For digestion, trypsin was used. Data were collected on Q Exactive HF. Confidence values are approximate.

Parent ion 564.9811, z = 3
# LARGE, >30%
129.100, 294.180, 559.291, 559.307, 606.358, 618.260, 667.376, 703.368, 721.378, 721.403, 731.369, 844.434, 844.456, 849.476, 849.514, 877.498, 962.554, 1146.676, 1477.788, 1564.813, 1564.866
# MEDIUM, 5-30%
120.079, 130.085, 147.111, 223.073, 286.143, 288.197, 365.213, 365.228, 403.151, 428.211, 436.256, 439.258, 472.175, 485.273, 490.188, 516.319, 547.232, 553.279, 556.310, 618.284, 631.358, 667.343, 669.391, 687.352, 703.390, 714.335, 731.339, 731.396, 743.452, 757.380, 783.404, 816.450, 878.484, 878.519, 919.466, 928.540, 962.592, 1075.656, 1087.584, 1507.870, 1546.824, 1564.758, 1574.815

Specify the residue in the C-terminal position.
That is lysine (K).

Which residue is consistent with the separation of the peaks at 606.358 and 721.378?
Difference 115.020, in line with aspartate (D) (residue mass 115.027).

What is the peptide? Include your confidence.
1. KSSEDALLKDAVAAFK - 99%

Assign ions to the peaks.
147.111 y1 | 294.180 y2 | 365.213 y3 | 436.256 y4 | 606.358 y6 | 721.378 y7 | 849.476 y8 | 962.554 y9 | 1075.656 y10 | 1146.676 y11 | 631.358 y12^2+ | 1477.788 y14 | 1564.813 y15 | 547.232 b5 | 618.284 b6 | 731.369 b7 | 844.434 b8 | 1087.584 b10 | 1546.824 b15 | 129.100 y1-18 | 130.085 y1-17 | 703.368 y7-18 | 286.143 b3-17 | 714.335 b7-17 | 559.307 parent-17^3+ | 120.079 imm F

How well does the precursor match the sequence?
The deviation from the calculated m/z of 564.9771 is +7.1 ppm.